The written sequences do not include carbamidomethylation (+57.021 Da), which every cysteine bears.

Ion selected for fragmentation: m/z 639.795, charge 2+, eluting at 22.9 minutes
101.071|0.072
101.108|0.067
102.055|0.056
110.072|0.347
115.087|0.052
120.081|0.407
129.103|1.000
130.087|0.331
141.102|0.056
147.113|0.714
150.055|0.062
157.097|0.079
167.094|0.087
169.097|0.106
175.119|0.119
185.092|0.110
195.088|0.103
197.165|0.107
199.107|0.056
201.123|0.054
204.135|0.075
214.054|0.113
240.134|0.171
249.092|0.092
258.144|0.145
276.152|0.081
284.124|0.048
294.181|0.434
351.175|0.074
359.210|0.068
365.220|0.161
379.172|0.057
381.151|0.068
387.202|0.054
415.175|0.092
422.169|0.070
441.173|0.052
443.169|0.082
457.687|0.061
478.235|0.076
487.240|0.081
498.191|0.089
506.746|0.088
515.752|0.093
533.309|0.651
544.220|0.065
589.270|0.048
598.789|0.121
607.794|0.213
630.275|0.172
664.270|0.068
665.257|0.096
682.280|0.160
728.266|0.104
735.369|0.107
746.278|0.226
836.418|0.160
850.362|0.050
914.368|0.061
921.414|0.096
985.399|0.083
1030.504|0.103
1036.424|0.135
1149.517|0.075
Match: TM[+15.9949]GHTSDPAAFK
P(correct): 99%
Mods: oxidation on M2
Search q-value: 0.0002
Protein match: Probable protein disulfide-isomerase A4 (C14B9.2, P34329)
Precursor neutral mass: 1277.575 Da
Order not fixed by the main ion series: S6-D7
Annotated peaks: 129.103 (y1-H2O); 147.113 (y1); 533.309 (y5); 294.181 (y2); 120.081 (imm. F); 110.072 (imm. H); 130.087 (y1-NH3); 746.278 (b7); 607.794 (parent-CH4SO 2+); 240.134 (PAA internal); 365.220 (y3); 836.418 (y8); 682.280 (b7-CH4SO); 185.092 (b2-CH4SO); 735.369 (y7); 169.097 (PA internal); 728.266 (b7-H2O); 195.088 (GH internal); 1030.504 (y10); 515.752 (y10 2+); 415.175 (a4); 249.092 (b2); 506.746 (y10-H2O 2+); 167.094 (GH-CO internal); 985.399 (b10); 443.169 (b4); 487.240 (y9 2+); 478.235 (y9-H2O 2+); 422.169 (b8 2+); 101.108 (imm. K); 544.220 (b5); 457.687 (b9 2+); 914.368 (b9); 379.172 (b4-CH4SO); 141.102 (PA-CO internal); 387.202 (PAAF internal); 441.173 (HTSD internal); 284.124 (DPA internal); 589.270 (y11 2+)

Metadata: The study's record names Caenorhabditis elegans and Homo sapiens. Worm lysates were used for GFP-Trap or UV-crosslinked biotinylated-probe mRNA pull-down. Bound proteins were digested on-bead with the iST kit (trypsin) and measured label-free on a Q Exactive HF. Proteins were subjected to digestion with trypsin. Mass spectrometer: Q Exactive HF. Fragmentation method: HCD.